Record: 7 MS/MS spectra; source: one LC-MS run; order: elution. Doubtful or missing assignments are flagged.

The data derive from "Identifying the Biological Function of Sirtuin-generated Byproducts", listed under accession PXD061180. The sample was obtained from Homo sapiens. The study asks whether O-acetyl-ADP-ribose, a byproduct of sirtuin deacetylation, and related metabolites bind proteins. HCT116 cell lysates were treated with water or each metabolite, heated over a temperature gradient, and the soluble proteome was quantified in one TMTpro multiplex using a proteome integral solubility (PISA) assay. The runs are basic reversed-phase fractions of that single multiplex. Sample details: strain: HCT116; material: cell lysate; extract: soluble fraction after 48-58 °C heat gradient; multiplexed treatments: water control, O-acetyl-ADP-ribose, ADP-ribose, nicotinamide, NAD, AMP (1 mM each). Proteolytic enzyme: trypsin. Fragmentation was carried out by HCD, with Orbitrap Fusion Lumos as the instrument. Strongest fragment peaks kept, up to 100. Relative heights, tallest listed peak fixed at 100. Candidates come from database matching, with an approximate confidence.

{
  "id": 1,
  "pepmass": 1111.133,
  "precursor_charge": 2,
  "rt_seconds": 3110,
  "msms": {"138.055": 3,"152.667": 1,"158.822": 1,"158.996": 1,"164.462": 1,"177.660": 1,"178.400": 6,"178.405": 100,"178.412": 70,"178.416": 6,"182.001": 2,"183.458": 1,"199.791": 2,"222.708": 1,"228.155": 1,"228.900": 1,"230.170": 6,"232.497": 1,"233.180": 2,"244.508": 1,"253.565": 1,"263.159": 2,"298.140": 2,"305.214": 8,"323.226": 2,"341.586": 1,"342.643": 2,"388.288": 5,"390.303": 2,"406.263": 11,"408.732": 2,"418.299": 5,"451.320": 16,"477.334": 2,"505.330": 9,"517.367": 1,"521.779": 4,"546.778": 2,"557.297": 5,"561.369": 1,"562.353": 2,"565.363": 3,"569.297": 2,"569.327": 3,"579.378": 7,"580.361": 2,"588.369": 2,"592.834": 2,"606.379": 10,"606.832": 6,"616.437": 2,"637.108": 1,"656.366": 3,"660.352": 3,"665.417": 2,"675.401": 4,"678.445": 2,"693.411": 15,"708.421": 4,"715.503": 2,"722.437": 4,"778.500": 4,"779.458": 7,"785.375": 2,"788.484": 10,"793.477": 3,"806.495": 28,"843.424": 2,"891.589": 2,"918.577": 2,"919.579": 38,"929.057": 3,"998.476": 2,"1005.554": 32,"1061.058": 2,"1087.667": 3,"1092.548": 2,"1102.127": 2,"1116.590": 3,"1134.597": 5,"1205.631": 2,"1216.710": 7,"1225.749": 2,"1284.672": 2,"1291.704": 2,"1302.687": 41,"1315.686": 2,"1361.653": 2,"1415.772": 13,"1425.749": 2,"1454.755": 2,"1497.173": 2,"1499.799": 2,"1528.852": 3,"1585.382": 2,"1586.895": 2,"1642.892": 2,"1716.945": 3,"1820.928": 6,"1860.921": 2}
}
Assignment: (+304.21)-TVTSILPAEPEAEQK(+304.21)
How sure: high, 99%
Calculated mass: 2220.2499 Da
Share of listed intensity explained: 49%
Protein: DNA-directed RNA polymerase III subunit RPC9 (CRCP, O75575)
Residues: 119-133
Measured neutral mass: 2220.251 Da
Order not shown by the fragments: P10-E11
Fragment assignments: int PAE (298.140) | intact tag (305.214) | b1 (406.263) | y1 (451.320) | a2 (477.334) | b2 (505.330) | y2-H2O (561.369) | y2-NH3 (562.353) | y2 (579.378) | b3-H2O (588.369) | b3 (606.379) | a4 (665.417) | b4-H2O (675.401) | b4 (693.411) | y3 (708.421) | a5 (778.500) | y4 (779.458) | b5-H2O (788.484) | b5 (806.495) | a6 (891.589) | b6 (919.579) | y6 (1005.554) | b8 (1087.667) | precursor-H2O^2 (1102.127) | y7-H2O (1116.590) | y7 (1134.597) | y8 (1205.631) | b9 (1216.710) | y9-H2O (1284.672) | y9 (1302.687) | y10 (1415.772) | y11 (1528.852) | b13 (1642.892) | y13 (1716.945)

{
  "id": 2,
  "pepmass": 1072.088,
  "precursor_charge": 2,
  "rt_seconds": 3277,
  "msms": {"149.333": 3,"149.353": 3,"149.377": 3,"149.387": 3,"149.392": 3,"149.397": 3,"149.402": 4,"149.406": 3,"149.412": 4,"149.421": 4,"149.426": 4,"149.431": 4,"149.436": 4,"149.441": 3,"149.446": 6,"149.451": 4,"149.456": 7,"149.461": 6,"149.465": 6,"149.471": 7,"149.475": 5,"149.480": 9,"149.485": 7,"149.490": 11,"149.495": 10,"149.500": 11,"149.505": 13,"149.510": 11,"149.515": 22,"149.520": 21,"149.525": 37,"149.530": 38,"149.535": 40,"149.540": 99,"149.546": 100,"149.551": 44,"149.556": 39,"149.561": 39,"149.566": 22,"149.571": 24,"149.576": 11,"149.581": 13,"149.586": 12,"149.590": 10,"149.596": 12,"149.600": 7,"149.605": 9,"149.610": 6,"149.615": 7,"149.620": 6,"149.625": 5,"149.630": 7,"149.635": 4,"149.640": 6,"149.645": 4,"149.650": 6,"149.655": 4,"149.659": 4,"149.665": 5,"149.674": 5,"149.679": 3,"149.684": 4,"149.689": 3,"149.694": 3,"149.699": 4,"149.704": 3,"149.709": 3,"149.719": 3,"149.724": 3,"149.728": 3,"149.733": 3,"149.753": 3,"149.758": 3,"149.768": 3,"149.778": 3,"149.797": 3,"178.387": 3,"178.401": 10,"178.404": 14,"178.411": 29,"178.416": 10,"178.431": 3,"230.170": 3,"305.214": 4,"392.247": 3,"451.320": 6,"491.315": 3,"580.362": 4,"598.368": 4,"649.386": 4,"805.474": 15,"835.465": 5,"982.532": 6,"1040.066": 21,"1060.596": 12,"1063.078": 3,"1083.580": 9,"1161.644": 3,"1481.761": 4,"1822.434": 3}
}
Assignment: (+304.21)-SVGTWFTPSAPQEK(+304.21)
How sure: fairly high, 85%
Calculated mass: 2142.1607 Da
Share of listed intensity explained: 7%
Protein: Sperm-associated antigen 5 (SPAG5, Q96R06)
Residues: 383-396
Measured neutral mass: 2142.161 Da
Order not shown by the fragments: G3-T4, P8-A10, P11-Q12
Fragment assignments: intact tag (305.214) | b1 (392.247) | y1 (451.320) | b2 (491.315) | y2 (580.362) | b4 (649.386) | y4 (805.474) | b5 (835.465) | b6 (982.532) | y7 (1060.596) | precursor-H2O^2 (1063.078) | b7 (1083.580) | y8 (1161.644)

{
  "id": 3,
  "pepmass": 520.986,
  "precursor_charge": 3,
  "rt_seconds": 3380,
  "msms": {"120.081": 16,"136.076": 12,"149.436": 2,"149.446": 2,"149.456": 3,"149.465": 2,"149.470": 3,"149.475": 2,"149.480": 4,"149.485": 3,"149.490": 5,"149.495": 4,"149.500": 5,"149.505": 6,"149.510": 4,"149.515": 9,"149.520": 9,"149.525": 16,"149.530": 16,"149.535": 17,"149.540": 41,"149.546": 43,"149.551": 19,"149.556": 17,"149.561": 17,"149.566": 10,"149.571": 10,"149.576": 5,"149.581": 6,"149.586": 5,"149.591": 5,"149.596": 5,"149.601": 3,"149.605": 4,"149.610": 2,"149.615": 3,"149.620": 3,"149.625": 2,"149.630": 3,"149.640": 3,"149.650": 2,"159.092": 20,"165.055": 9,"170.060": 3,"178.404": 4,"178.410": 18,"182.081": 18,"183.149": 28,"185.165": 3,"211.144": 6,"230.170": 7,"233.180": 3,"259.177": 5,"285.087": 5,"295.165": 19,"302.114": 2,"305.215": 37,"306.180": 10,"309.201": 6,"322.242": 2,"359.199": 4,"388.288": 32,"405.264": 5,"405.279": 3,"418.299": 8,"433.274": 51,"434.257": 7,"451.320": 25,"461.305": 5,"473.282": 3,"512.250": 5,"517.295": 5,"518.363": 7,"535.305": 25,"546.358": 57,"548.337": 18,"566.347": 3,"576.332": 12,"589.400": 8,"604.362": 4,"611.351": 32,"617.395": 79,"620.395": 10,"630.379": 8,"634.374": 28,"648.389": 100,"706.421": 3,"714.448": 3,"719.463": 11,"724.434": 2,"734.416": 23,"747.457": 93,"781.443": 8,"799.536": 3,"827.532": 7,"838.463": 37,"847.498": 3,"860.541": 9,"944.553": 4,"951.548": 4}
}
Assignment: (+304.21)-QLAPIWD(-18.01)K(+304.21)
How sure: fairly high, 90%
Calculated mass: 1559.9321 Da
Share of listed intensity explained: 27%
Protein: Protein disulfide-isomerase (P4HB, P07237)
Residues: 402-409
Measured neutral mass: 1559.936 Da
Order not shown by the fragments: none
Fragment assignments: Imm-W (159.092) | intact tag (305.215) | y3-NH3^2 (359.199) | a1 (405.279) | b1 (433.274) | y1 (451.320) | a2 (518.363) | b2 (546.358) | y2 (548.337) | a3 (589.400) | b3 (617.395) | b4 (714.448) | y3 (734.416) | a5 (799.536) | b5 (827.532) | y4 (847.498) | y5 (944.553)

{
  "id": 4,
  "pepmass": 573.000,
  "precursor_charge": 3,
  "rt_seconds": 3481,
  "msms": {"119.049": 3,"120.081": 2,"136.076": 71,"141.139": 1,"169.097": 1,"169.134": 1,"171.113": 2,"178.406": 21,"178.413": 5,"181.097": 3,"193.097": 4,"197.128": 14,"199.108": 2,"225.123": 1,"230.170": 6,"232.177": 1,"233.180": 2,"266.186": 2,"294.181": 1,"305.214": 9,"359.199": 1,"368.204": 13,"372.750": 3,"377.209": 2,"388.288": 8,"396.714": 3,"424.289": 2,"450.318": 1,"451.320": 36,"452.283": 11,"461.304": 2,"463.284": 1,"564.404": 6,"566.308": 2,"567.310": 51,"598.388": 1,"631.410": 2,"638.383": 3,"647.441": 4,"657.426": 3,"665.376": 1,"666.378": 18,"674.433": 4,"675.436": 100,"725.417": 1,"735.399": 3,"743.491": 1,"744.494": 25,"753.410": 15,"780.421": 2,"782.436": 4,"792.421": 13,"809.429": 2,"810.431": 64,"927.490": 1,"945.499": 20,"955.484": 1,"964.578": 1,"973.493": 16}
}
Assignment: (+304.21)-FDVSGYPT(-18.01)IK(+304.21)
How sure: low, 45%
Lower-ranked matches: (+304.21)-FDVSGYPT(-18.01)LK(+304.21) - low, 45%
The sequence fits with Ile and with Leu.
Measured neutral mass: 1715.978 Da
Fragment assignments for the first candidate: Imm-F (120.081) | Imm-Y (136.076) | int T(-18.01)I-CO (169.134) | int PT(-18.01) (181.097) | int T(-18.01)I (197.128) | int PT(-18.01)I (294.181) | intact tag (305.214) | y4^2 (372.750) | a1 (424.289) | y1 (451.320) | b1 (452.283) | y2 (564.404) | b2 (567.310) | a3 (638.383) | y3 (647.441) | b3 (666.378) | a4 (725.417) | b4-H2O (735.399) | y4 (744.494) | b4 (753.410) | a5 (782.436) | b5-H2O (792.421) | b5 (810.431) | a6 (945.499) | b6-H2O (955.484) | y6 (964.578) | b6 (973.493)

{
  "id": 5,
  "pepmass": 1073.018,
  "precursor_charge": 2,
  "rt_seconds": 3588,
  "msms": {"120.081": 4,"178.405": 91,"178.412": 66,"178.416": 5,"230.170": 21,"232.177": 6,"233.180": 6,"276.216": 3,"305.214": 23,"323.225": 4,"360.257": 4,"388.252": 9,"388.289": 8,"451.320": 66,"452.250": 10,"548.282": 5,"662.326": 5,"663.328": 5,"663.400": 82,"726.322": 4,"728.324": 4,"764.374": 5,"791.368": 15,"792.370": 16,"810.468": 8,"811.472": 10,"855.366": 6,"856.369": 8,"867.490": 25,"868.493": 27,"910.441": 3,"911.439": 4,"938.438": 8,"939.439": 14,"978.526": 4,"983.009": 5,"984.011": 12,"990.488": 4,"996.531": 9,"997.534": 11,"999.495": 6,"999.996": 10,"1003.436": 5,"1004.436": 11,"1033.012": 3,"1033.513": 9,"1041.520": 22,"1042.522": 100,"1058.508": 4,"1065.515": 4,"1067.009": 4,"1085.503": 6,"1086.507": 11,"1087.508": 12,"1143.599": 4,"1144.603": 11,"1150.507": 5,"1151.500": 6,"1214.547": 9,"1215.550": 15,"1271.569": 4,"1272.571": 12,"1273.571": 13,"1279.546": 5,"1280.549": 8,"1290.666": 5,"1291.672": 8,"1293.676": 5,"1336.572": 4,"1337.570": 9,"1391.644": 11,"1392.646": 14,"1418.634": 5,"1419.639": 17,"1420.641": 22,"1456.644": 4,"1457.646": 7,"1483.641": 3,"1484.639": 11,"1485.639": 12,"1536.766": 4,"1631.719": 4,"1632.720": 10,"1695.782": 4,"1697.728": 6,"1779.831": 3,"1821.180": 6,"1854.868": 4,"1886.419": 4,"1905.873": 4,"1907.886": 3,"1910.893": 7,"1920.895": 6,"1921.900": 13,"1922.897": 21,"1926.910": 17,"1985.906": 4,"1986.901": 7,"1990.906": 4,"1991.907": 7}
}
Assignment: (+304.21)-M(+15.99)C(+57.02)NEFFEGFPDK(+304.21)
How sure: high, 99%
Calculated mass: 2144.0204 Da
Share of listed intensity explained: 29%
Protein: Protein S100-A4 (S100A4, P26447)
Residues: 85-96
Measured neutral mass: 2144.021 Da
Order not shown by the fragments: C2-N3, P10-D11
Fragment assignments: Imm-F (120.081) | intact tag (305.214) | y1 (451.320) | b1 (452.250) | b2-CH4SO (548.282) | b3-CH4SO (662.326) | y3 (663.400) | b3 (726.322) | b4-CH4SO (791.368) | y4 (810.468) | b4 (855.366) | y5 (867.490) | y5+i (868.493) | b5-CH4SO (938.438) | y6-H2O (978.526) | y6 (996.531) | y6+i (997.534) | b6-CH4SO (1085.503) | y7 (1143.599) | b7-CH4SO (1214.547) | b8-CH4SO (1271.569) | y8 (1290.666) | b9-CH4SO (1418.634)

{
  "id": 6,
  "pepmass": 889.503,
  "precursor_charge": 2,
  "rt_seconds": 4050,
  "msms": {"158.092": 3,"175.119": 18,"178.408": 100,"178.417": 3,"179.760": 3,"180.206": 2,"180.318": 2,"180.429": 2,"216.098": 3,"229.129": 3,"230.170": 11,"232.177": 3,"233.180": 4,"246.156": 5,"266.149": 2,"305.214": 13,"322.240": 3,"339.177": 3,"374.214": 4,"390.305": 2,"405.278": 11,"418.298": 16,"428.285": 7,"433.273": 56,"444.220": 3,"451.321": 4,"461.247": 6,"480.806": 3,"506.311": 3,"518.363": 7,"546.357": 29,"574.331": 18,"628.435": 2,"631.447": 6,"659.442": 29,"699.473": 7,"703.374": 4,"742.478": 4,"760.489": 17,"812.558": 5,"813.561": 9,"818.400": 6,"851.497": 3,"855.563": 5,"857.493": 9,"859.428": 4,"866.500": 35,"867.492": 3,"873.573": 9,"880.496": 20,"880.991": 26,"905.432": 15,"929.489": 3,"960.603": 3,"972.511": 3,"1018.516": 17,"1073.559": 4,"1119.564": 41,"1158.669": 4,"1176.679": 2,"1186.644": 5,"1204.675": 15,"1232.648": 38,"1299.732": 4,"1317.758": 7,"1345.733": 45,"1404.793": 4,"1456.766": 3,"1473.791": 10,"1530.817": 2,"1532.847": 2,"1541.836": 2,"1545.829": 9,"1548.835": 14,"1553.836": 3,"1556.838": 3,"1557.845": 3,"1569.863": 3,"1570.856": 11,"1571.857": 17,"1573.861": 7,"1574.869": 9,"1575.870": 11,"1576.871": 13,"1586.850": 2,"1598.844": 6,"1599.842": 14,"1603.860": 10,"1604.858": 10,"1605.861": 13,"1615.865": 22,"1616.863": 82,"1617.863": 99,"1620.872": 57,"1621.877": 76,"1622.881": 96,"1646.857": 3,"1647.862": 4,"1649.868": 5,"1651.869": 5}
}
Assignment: (+304.21)-QLLTLSS(+27.99)ELSQAR
How sure: fairly high, 90%
Calculated mass: 1776.9906 Da
Share of listed intensity explained: 35%
Protein: Ezrin (EZR, P15311)
Residues: 530-542
Measured neutral mass: 1776.991 Da
Order not shown by the fragments: none
Fragment assignments: y1-NH3 (158.092) | y1 (175.119) | y2-NH3 (229.129) | y2 (246.156) | intact tag (305.214) | y3 (374.214) | a1 (405.278) | b1 (433.273) | y4-NH3 (444.220) | y4 (461.247) | a2 (518.363) | b2 (546.357) | y5 (574.331) | a3 (631.447) | b3 (659.442) | y6 (703.374) | b4-H2O (742.478) | b4 (760.489) | y7 (818.400) | b5-H2O (855.563) | b5 (873.573) | precursor-H2O^2 (880.496) | precursor-NH3^2 (880.991) | y8 (905.432) | b6 (960.603) | y9 (1018.516) | y10 (1119.564) | a8 (1176.679) | b8 (1204.675) | y11 (1232.648) | b9 (1317.758) | y12 (1345.733) | b10 (1404.793) | b11 (1532.847) | b12-NH3 (1586.850)

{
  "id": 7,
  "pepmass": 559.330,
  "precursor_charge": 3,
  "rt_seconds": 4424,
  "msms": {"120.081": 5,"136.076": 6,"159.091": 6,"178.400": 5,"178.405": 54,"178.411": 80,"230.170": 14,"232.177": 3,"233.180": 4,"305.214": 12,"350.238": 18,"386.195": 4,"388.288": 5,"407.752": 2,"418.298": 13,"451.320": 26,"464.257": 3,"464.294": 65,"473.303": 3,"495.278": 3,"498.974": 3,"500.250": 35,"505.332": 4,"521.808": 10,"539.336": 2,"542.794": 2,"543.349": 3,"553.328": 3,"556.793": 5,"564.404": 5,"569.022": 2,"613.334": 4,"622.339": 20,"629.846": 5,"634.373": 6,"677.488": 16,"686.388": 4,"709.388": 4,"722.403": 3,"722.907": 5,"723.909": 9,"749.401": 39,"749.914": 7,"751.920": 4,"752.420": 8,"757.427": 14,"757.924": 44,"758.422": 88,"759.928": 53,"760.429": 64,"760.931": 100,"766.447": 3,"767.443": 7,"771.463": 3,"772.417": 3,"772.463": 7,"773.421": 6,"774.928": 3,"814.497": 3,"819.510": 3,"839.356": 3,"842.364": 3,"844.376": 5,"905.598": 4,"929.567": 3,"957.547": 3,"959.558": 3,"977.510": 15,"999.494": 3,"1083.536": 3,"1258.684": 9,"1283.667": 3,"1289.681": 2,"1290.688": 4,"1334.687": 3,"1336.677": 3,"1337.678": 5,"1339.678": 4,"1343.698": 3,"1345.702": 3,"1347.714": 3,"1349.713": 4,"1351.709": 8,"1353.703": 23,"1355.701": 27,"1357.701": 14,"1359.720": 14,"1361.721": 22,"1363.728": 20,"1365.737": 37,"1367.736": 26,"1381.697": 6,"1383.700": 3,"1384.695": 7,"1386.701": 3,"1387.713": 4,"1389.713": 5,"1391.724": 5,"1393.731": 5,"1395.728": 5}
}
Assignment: (+304.21)-LSEDIDLLK(+304.21), carrying a sodium ion in place of a proton (+21.982 Da) at an undetermined site
How sure: fairly high, 90%
Protein: Centromere/kinetochore protein zw10 homolog (ZW10, O43264)
Residues: 66-74
Measured neutral mass: 1674.968 Da
Fragment assignments: intact tag (305.214) | y4^2 (407.752) | b1 (418.298) | y1 (451.320) | y5^2 (464.294) | b2 (505.332) | y6^2 (521.808) | precursor-H2O^3 (553.328) | y2 (564.404) | y8^2 (629.846) | b3 (634.373) | y3 (677.488) | b4 (749.401) | y4 (814.497) | b6 (999.494) | y8 (1258.684)